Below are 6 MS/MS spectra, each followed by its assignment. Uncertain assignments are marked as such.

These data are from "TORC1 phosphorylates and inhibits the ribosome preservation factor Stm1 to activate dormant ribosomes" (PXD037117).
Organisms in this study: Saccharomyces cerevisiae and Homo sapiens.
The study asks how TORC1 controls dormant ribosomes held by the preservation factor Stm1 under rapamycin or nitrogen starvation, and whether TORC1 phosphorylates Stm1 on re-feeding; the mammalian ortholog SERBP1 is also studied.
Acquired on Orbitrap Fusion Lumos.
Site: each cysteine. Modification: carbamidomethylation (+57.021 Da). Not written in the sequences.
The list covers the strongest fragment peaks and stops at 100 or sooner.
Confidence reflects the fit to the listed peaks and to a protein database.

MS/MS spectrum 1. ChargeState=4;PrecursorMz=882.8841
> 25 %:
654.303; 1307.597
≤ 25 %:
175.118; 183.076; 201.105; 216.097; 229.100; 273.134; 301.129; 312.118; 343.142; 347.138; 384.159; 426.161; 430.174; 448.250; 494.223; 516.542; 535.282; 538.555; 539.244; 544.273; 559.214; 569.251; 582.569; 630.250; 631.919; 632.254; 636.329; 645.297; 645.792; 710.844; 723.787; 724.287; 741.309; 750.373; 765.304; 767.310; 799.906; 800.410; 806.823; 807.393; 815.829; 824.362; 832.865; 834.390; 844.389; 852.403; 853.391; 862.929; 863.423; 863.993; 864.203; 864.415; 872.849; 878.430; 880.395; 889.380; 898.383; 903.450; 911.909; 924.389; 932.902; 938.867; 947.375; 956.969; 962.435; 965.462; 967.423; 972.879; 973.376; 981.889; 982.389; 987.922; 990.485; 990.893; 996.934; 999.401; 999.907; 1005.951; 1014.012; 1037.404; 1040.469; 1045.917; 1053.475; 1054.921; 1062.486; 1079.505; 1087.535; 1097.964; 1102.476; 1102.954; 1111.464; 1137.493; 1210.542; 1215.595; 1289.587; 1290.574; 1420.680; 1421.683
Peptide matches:
1. HYEEAHISTS[Phospho]PNTTNMSQIPMNSAGNTSSSVR (moderate)
2. HYEEAHIST[Phospho]SPNTTNMSQIPMNSAGNTSSSVR (very low)
Neutral mass: 3527.507 Da
Peak annotations under the best match: 1307.597 y13 | 654.303 y13++ | 807.393 y8 | 1079.505 y11 | 1045.917 b18-H2O++ | 965.462 y10 | 878.430 y9 | 880.395 b7 | 1054.921 b18++ | 982.389 b17-H2O++ isotope | 1290.574 y13-NH3 | 645.792 y13-NH3++ | 1111.464 b19++ | 981.889 b17-H2O++ | 947.375 b16++ | 1062.486 y11-NH3 | 1137.493 b10-H3PO4 | 872.849 b15-H2O++ | 632.254 b16+++ isotope | 1210.542 y12 | 201.105 internal PM-CO | 343.142 internal PMN | 767.310 b6 | 990.893 b17++ | 765.304 b13-H2O++ | 430.174 b3 | 631.919 b16+++ | 216.097 internal NT | 535.282 y5 | 750.373 y7 | 301.129 b2 | 645.297 y13-H2O++ | 1289.587 y13-H2O | 815.829 b14-H2O++ | 229.100 internal PM | 636.329 y6 | 384.159 b6++ | 724.287 b12++ isotope | 569.251 b10-H3PO4++ | 723.787 b12++ | 938.867 b16-NH3++ | 175.118 y1 | 630.250 b5 | 967.423 b8 | 559.214 b4 | 710.844 y14++ | 1421.683 y14 isotope | 1102.954 b19-NH3++ | 273.134 a2 | 516.542 b13+++ | 741.309 b19+++ | 832.865 b15-H3PO4++ | 347.138 internal TNM | 852.403 a7 | 898.383 b16-H3PO4++ | 1420.680 y14 | 448.250 y4

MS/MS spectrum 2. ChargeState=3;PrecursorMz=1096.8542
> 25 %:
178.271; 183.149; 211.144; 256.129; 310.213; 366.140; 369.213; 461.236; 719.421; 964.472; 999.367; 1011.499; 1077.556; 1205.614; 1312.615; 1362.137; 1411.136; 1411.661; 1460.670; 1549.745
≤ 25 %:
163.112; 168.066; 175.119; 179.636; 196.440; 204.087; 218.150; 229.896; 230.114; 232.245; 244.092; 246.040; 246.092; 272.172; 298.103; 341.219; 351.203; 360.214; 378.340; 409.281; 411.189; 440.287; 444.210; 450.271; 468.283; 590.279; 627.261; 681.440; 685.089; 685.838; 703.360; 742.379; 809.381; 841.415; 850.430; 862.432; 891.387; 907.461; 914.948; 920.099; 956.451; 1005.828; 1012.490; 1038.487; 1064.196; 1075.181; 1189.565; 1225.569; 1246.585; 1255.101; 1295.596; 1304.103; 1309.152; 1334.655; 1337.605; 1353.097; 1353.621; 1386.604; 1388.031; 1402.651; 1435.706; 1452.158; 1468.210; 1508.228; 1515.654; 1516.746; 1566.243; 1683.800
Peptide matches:
1. SAPIVVDDNTRYS[Phospho]QLNTEQINFLENEAK (high)
2. SAPIVVDDNT[Phospho]RYSQLNTEQINFLENEAK (very low)
PTMs: phosphorylation on S13; Precursor error: +1.8 ppm; Neutral mass: 3287.541 Da; Stretches of unproven order: S1-P3, V6-D8, R11-L15, N25-E26, A27-K28
Peak annotations under the best match: 1411.661 y23++ isotope | 183.149 internal PI-CO | 1362.137 y23-H3PO4++ | 211.144 internal PI | 964.472 y8 | 1460.670 y24++ | 310.213 internal PIV | 256.129 b3 | 1312.615 y22-H3PO4++ | 1077.556 y9 | 1411.136 y23++ | 1205.614 y10 | 1549.745 y13 | 369.213 b4 | 461.236 y4 | 703.360 y6 | 590.279 y5 | 341.219 a4 | 468.283 b5 | 1064.196 precursor-H3PO4+++ | 1435.706 y12 | 1353.621 y22-NH3++ isotope | 850.430 y7 | 1255.101 y21-H3PO4++ | 1452.158 y24-NH3++ | 450.271 b5-H2O | 1334.655 y11 | 1516.746 y26-H3PO4++ | 440.287 a5 | 351.203 b4-H2O | 1353.097 y22-NH3++ | 1189.565 y19++ | 218.150 y2 | 444.210 y4-NH3 | 1246.585 y20++ | 244.092 internal EN | 1012.490 b10 | 409.281 internal PIVV

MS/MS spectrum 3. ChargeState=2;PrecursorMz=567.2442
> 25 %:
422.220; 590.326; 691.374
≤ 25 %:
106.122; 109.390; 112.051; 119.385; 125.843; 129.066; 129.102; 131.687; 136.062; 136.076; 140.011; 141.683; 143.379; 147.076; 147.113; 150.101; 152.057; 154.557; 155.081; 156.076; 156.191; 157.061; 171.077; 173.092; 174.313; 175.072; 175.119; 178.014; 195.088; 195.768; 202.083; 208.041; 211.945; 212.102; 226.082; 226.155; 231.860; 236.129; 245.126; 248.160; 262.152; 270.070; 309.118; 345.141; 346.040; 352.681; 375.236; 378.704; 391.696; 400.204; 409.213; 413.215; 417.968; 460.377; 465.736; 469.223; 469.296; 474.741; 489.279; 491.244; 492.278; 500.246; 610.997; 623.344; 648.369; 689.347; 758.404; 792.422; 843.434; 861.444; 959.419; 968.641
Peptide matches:
1. SSS[Phospho]TTTNISR (very high)
PTMs: phosphorylation on S3; Precursor error: -2.0 ppm; Neutral mass: 1132.474 Da; Stretches of unproven order: none
Peak annotations: 590.326 y5 | 691.374 y6 | 861.444 y8-H3PO4 | 792.422 y7 | 175.072 b2 | 262.152 y2 | 489.279 y4 | 175.119 y1 | 375.236 y3 | 474.741 y9-H3PO4++ | 345.141 b4-H3PO4 | 147.076 a2 | 157.061 b2-H2O | 959.419 y8 | 245.126 y2-NH3

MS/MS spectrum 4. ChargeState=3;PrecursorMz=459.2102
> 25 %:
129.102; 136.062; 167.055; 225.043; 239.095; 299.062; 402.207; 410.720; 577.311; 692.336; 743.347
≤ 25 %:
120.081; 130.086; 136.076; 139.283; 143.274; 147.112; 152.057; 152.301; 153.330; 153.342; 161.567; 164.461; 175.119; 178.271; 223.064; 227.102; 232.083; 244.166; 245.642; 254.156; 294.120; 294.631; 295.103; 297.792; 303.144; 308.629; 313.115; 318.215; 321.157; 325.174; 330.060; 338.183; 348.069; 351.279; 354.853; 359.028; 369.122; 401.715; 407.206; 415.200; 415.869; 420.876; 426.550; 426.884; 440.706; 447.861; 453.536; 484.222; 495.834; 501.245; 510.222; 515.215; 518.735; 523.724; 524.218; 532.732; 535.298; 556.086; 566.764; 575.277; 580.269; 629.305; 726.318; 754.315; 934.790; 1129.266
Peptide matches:
1. KLSS[Phospho]HNQYYR (low)
2. KLS[Phospho]SHNQYYR (low)
Neutral mass: 1374.609 Da
Peak annotations under the best match: 743.347 y5 | 575.277 y9-H3PO4++ | 501.245 y3 | 629.305 y4 | 453.536 precursor-NH3+++ | 518.735 y8-H3PO4++ | 338.183 y2 | 726.318 y5-NH3 | 535.298 b5-H3PO4 | 175.119 y1 | 136.076 imm Y | 440.706 y6++ | 426.550 precursor-H3PO4+++ | 484.222 y3-NH3 | 325.174 b6-H3PO4++ | 321.157 y2-NH3 | 308.629 b5-NH3++

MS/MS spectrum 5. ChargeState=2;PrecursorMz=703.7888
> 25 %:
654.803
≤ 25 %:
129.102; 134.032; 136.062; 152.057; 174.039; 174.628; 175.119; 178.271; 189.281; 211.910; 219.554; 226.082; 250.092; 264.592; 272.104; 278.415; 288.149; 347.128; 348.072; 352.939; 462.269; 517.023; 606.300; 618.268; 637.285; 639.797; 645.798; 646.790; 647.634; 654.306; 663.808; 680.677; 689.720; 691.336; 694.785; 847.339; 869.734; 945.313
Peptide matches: not identified
Neutral mass: 1405.563 Da

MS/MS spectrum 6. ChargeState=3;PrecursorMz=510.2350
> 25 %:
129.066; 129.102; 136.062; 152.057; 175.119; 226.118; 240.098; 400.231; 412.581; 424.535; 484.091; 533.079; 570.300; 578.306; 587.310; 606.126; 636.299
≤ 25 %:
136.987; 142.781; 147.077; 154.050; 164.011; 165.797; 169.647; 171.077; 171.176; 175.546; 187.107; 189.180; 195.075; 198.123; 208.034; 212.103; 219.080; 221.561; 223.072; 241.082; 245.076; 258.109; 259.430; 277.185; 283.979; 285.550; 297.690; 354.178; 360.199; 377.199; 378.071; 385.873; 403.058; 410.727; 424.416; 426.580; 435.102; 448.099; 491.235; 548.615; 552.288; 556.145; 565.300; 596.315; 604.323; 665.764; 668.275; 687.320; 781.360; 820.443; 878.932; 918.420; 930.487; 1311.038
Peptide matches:
1. EQPQQHITS[Phospho]PQR (high)
2. EQPQQHIT[Phospho]SPQR (very low)
PTMs: phosphorylation on S9; Precursor error: +0.0 ppm; Neutral mass: 1527.683 Da; Stretches of unproven order: E1-Q2, P3-Q5, T8-S9, P10-Q11
Peak annotations under the best match: 636.299 y10++ | 240.098 b2-H2O | 424.535 y10+++ | 587.310 y10-H3PO4++ | 400.231 y3 | 175.119 y1 | 570.300 y5-H3PO4 | 781.360 y6 | 668.275 y5 | 491.235 internal PQQH | 604.323 internal PQQHI | 354.178 internal QPQ | 820.443 y7-H3PO4 | 241.082 b2-NH3 | 258.109 b2 | 410.727 y7-H3PO4++ | 918.420 y7